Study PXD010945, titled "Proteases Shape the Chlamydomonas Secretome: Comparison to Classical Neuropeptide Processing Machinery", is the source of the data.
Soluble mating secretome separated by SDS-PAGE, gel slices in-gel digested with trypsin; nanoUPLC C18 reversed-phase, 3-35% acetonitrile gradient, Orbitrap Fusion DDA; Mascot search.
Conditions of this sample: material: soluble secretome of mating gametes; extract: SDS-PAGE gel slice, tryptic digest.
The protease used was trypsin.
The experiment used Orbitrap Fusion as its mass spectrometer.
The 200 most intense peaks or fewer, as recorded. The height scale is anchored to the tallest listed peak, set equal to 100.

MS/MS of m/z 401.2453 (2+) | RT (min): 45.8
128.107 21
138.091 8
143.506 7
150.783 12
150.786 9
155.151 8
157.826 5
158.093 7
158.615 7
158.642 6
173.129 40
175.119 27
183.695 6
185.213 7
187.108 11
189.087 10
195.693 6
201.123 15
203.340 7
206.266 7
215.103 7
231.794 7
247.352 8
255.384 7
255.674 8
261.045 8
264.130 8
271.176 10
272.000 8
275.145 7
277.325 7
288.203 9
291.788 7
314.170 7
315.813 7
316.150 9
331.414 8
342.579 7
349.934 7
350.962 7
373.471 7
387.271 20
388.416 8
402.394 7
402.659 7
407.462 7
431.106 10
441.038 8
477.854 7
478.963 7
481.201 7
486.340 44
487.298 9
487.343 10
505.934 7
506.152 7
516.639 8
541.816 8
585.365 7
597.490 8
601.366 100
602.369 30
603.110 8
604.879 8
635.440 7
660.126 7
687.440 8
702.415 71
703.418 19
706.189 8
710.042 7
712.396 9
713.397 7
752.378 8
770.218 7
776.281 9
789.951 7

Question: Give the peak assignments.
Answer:
* 175.119 = y1
* 288.203 = y2
* 387.271 = y3
* 486.340 = y4
* 601.366 = y5
* 702.415 = y6
* 201.123 = b2
* 316.150 = b3
* 158.093 = y1-NH3
* 271.176 = y2-NH3
* 173.129 = a2
* 187.108 = internal-DV-CO
* 215.103 = internal-DV
* 314.170 = internal-DVV
* 487.343 = y4 13C
* 602.369 = y5 13C
* 703.418 = y6 13C

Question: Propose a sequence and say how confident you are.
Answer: VTDVVLR
Probability correct: 99%

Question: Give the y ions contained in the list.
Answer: y1, y2, y3, y4, y5 and y6.